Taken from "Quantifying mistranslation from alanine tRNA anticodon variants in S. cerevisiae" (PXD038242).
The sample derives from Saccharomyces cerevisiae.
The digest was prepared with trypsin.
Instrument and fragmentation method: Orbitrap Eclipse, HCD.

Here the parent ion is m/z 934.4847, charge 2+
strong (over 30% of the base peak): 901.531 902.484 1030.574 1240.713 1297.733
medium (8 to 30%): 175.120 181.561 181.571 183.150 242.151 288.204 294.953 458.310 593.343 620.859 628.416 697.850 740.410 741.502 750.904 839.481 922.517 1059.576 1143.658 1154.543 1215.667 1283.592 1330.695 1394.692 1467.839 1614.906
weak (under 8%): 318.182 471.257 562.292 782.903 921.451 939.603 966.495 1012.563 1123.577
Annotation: 175.120 y1; 288.204 y2; 562.292 y9²⁺; 593.343 y5; 740.410 y6; 782.903 y13²⁺; 839.481 y7; 902.484 precursor-CH4SO²⁺; 922.517 y8-CH4SO; 1059.576 y9-CH4SO; 1123.577 y9; 1215.667 y11-CH4SO
Putative peptide: FGVK[+43.0058]NGVHM[+15.9949]VFASFIR [40%]
Measured neutral mass: 1866.955 Da